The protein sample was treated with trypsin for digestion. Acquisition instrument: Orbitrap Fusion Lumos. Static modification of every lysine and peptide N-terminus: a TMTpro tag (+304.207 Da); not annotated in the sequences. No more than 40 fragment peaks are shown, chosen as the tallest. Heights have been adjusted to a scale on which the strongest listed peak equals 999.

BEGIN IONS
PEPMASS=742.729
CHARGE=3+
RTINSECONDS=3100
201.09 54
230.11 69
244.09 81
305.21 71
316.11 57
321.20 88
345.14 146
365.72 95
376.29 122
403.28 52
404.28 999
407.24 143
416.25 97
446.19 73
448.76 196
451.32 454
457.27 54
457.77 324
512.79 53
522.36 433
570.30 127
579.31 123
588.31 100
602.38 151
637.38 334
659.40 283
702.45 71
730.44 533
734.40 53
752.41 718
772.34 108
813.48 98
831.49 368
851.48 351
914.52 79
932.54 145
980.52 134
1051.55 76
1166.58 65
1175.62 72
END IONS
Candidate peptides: {"VPTGATTQDAEVDDAK": "99%"}
Chemical formula: C82[13C]14H158N20[15N]4O35
Intensity explained: 80%
Cleavages seen: 14 of 15
Observed mass: 2225.165 Da
Order not fixed by the main ion series: P2-T3
Peak assignments:
451.32 y1
522.36 y2
637.38 y3
752.41 y4
851.48 y5
980.52 y6
1051.55 y7
1166.58 y8
404.28 b1
602.38 b3
659.40 b4
730.44 b5
831.49 b6
932.54 b7
1175.62 b9
734.40 y4-H2O
813.48 b6-H2O
914.52 b7-H2O
376.29 a1
702.45 a5
201.09 AE internal
230.11 TQ internal
244.09 QD internal
316.11 DAE internal
345.14 TQD internal
446.19 TTQD internal
305.21 whole tag